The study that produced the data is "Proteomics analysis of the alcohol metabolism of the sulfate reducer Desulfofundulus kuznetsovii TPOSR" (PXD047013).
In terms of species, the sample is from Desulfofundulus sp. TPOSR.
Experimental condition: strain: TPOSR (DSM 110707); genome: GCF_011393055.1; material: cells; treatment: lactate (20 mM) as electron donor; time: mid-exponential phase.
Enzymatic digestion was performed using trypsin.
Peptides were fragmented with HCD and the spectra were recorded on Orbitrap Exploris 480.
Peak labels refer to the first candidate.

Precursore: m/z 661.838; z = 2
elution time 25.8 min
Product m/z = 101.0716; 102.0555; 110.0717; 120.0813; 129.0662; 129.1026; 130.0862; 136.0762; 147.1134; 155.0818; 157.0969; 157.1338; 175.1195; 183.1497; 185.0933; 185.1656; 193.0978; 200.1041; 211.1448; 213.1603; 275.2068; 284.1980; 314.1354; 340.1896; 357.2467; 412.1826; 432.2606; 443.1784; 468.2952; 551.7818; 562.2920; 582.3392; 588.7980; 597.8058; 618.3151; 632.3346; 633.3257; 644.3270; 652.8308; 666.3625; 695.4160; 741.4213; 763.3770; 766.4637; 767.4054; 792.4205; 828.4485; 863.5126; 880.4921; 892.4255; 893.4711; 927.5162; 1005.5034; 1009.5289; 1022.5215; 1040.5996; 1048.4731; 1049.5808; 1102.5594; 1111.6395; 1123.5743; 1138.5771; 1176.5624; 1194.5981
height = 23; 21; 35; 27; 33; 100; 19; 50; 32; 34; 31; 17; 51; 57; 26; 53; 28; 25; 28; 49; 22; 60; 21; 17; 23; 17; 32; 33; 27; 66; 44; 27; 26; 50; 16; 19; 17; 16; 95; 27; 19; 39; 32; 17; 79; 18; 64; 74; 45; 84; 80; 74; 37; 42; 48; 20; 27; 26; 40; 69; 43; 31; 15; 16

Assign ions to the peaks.
101.0716 immonium Q, 102.0555 immonium E, 136.0762 immonium Y, 157.0969 a(2), 175.1195 y(1), 185.0933 b(2), 314.1354 b(3), 443.1784 b(4), 618.3151 y(10) 2+, 652.8308 parent-H2O 2+, 666.3625 y(5), 767.4054 y(6), 880.4921 y(7), 1009.5289 y(8), 1138.5771 y(9)

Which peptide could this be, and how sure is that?
SPEEITSYIQR
Assignment confidence: 0.99